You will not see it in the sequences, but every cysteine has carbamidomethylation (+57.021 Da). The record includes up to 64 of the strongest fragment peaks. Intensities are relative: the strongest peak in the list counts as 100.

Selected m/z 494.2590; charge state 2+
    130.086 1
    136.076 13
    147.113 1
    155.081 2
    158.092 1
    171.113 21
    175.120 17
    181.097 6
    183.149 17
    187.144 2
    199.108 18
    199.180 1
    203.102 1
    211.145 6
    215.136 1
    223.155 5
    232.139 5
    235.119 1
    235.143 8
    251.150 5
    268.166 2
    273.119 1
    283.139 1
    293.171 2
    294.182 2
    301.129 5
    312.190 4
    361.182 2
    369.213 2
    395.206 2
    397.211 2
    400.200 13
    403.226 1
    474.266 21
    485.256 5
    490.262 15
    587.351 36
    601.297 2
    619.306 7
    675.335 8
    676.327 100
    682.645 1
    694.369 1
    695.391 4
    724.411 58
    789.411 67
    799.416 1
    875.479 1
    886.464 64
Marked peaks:
| m/z | ion |
|---|---|
| 158.092 | y(1)-NH3+ |
| 171.113 | a(2)+ |
| 175.120 | y(1)+ |
| 181.097 | b(2)-H2O+ |
| 183.149 | internal PL-CO |
| 199.108 | b(2)+ |
| 211.145 | internal PL |
| 268.166 | internal PLG |
| 273.119 | y(2)-NH3+ |
| 294.182 | b(3)-H2O+ |
| 312.190 | b(3)+ |
| 369.213 | b(4)+ |
| 395.206 | y(7)++ |
| 397.211 | internal PLGE |
| 403.226 | y(3)+ |
| 485.256 | p-H2O++ |
| 490.262 | y(4)+ |
| 601.297 | y(5)-H2O+ |
| 619.306 | y(5)+ |
| 676.327 | y(6)+ |
| 789.411 | y(7)+ |
| 886.464 | y(8)+ |
Proposed peptides:
  TPLGESIDR [almost certain, 99%]
Mods: none; Molecular formula: C41H70N12O16; Monoisotopic mass: 986.5033 Da; Precursor mass error: +0.2 ppm; Share of listed intensity explained: 64%; Bond coverage: 7 of 8; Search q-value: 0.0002; From protein: Antichymotrypsin-1-like isoform X6 (LOC113502733, A0A7E5WHV3); Protein positions: 30-38; Taxon: Trichoplusia ni

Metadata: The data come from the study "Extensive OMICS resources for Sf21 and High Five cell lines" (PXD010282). Species in the dataset: Spodoptera frugiperda and Trichoplusia ni. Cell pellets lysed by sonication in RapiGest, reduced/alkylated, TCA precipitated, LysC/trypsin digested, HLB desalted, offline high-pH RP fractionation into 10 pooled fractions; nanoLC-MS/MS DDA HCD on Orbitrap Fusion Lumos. The sample: strain: High Five; material: cells; extract: tryptic peptides, high pH reversed-phase prefractionated; method: MaxQuant Andromeda peak list, HCD FTMS. Peptides were produced with trypsin as the protease. The software merged each recognised isotope cluster into one peak at charge 1.